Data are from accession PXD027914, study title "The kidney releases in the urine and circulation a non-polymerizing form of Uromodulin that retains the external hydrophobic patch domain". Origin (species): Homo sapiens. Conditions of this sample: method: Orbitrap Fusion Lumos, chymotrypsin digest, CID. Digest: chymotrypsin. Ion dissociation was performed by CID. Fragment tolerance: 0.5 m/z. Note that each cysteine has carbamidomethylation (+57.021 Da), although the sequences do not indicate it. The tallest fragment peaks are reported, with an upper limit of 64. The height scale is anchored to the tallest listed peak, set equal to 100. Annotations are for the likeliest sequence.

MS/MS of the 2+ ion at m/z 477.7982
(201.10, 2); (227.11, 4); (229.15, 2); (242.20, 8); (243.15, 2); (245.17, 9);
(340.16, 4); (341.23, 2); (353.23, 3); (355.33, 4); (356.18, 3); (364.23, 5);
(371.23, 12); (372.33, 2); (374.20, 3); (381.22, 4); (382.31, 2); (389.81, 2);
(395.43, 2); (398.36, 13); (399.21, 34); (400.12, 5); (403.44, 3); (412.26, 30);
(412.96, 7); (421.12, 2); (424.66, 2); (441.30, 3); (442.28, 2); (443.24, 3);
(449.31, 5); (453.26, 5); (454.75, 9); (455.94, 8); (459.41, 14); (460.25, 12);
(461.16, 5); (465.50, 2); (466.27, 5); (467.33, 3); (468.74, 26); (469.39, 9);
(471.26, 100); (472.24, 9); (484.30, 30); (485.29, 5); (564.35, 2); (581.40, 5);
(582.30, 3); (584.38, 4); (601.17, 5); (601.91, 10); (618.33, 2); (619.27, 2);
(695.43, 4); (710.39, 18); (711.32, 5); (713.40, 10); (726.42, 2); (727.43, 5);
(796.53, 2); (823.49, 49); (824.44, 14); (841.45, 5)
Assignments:
245.17,y2 +LL
374.20,y3 +E
471.26,y4 +P
584.38,y5 +L
713.40,y6 +E
841.45,y7 +K
242.20,b2 +IK
371.23,b3 +E
484.30,b4 +L
581.40,b5 +P
710.39,b6 +E
823.49,b7 +L
453.26,y4-18
695.43,y6-18
353.23,b3-18
466.27,b4-18
564.35,b5-17
412.26,b7^2 or y7-18^2
468.74,precursor-18^2
372.33,b3+i
472.24,y4+i
485.29,b4+i
711.32,b6+i
Sequence: IKELPELL, 99%
Monoisotopic mass: 953.5797 Da | Matched intensity: 61% | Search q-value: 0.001 | From protein: Programmed cell death 6-interacting protein (PDCD6IP, Q8WUM4) | Species: Homo sapiens | Precursor neutral mass: 953.582 Da | Order not fixed by the main ion series: none